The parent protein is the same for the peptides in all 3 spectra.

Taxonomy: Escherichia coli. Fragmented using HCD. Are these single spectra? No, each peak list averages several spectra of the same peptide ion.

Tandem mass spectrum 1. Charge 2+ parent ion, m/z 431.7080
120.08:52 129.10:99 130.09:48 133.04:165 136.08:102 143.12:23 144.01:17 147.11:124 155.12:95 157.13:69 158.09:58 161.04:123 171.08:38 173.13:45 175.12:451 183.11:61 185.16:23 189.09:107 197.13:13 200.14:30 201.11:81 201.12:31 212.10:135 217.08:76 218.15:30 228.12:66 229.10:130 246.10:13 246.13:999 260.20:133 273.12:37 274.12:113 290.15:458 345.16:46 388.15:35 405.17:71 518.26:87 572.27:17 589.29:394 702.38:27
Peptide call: C[Carbamidomethyl]IALDDR
Confidence: secure
Fragment ions: 133.04 a1, 158.09 y1-NH3, 175.12 y1, 246.13 a2, 273.12 y2-NH3, 274.12 b2, 290.15 y2, 345.16 b3, 388.15 y3-NH3, 405.17 y3, 518.26 y4, 572.27 y5-NH3, 589.29 y5, 702.38 y6

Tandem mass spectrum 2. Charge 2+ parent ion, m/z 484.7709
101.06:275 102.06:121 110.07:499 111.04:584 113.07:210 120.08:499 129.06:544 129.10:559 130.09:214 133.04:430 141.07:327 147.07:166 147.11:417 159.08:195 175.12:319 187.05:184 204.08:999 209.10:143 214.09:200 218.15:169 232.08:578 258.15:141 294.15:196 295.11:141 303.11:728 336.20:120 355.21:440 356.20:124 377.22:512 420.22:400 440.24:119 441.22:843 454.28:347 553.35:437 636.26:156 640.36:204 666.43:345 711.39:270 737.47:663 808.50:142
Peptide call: C[Carbamidomethyl]AALVVHAK
Confidence: secure
Fragment ions: 110.07 imm H, 129.10 y1-H2O, 130.09 y1-NH3, 133.04 a1, 147.11 y1, 204.08 a2, 209.10 int. HA, 218.15 y2, 232.08 b2, 303.11 b3, 336.20 int. VVH, 355.21 y3, 454.28 y4, 553.35 y5, 666.43 y6, 737.47 y7, 808.50 y8

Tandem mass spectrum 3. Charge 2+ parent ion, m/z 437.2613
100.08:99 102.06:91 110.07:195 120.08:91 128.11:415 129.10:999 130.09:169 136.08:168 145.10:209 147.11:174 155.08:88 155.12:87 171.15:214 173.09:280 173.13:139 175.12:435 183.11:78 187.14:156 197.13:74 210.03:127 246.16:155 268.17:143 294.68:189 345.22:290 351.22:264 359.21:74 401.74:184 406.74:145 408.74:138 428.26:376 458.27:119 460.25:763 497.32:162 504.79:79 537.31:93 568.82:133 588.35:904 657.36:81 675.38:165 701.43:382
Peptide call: ATIKDVAR
Confidence: secure
Fragment ions: 145.10 a2, 155.08 b2-H2O, 173.09 b2, 175.12 y1, 246.16 y2, 268.17 b3-H2O, 294.68 y5^2+, 345.22 y3, 351.22 y6^2+, 401.74 y7^2+, 428.26 precursor-H2O^2+, 460.25 y4, 588.35 y5, 701.43 y6

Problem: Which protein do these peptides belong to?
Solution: HTH-type transcriptional regulator GalR (galR, P03024).

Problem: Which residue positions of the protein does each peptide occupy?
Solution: ATIKDVAR (2-9), CAALVVHAK (116-124), CIALDDR (155-161).

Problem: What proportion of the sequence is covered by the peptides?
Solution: That is 24 of 343 residues, so 7%.